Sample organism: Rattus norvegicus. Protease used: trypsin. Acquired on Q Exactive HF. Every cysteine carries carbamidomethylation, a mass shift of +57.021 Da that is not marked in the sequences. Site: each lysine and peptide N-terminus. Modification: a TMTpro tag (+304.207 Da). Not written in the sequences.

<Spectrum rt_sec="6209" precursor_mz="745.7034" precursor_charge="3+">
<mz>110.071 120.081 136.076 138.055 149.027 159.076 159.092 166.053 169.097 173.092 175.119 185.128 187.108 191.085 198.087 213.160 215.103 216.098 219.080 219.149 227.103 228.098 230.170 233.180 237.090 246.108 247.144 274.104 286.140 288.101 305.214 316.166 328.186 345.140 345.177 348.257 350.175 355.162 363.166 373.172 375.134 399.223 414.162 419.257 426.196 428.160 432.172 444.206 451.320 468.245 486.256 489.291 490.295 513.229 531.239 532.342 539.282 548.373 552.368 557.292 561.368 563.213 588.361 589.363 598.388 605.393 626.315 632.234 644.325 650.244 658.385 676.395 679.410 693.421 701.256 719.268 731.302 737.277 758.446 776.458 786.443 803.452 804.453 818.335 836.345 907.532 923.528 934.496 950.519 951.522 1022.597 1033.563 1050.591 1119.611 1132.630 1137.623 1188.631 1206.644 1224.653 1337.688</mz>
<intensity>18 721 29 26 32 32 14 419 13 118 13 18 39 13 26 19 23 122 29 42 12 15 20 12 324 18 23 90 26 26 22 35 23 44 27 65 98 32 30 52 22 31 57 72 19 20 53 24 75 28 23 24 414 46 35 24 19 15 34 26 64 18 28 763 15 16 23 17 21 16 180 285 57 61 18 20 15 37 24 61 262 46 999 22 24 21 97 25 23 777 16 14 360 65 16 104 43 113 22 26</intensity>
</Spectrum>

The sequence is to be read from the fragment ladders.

The precursor, m/z 745.7034 with charge state 3+, has neutral mass 2234.088 Da.

From a start of water plus a proton (19.018), the y ions read from the C-terminal end:
y1 166.053: +147.035 = M(+15.99)
y2 237.090: +71.037 = A
y3 350.175: +113.085 = L/I
Delta mass, final y ion to intact peptide (MH+): 1884.92 = a gap, not read here

b ions, from the N-terminus, starting at a proton (1.007):
b1 419.257: +418.250 = N with the terminal +304.21
b2 490.295: +71.038 = A
b3 589.363: +99.068 = V
b4 676.395: +87.032 = S
b5 804.453: +128.058 = Q
b6 951.522: +147.069 = F
b7 1050.591: +99.069 = V
b8 1137.623: +87.032 = S
b9 1224.653: +87.030 = S

Between the cleavages of b 1224.653 and y 350.175, by the precursor mass: 661.27 = a gap, not read here

Combined: NAVSQFVSS(661.27 Da)LAM[Oxidation]. These steps give only the mass of each gap. L = Leu or Ile.

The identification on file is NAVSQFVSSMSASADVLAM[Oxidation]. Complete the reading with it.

MSASADV accounts for the 661.27 gap (calc. 661.274).
The whole peptide comes to 2234.088 Da, against 2234.088 measured.

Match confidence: 99%
Fragment ions:
y(1)	166.053
y(2)	237.090
y(3)	350.175
b(1)	419.257
b(2)	490.295
b(3)	589.363
b(4)	676.395
b(5)	804.453
b(6)	951.522
b(7)	1050.591
b(8)	1137.623
b(9)	1224.653
y(2)-CH4SO	173.092
y(2)-H2O	219.080
b(4)-H2O	658.385
b(5)-H2O	786.443
b(6)-NH3	934.496
b(7)-NH3	1033.563
b(8)-H2O	1119.611
b(9)-H2O	1206.644
b(10)-H2O	1337.688
a(3)	561.368
a(5)	776.458
a(6)	923.528
a(7)	1022.597
int SA	159.076
int VS-H2O	169.097
int LA	185.128
int VS	187.108
int SQ-H2O	198.087
int VL	213.160
int DV	215.103
int SQ	216.098
int FV-CO	219.149
int SAS-H2O	228.098
int SAS	246.108
int FV	247.144
int SAD	274.104
int ADV	286.140
int DVL	328.186
int ASAD	345.140
int SQF	363.166
int SADV	373.172
int ADVL	399.223
imm F	120.081
intact tag	305.214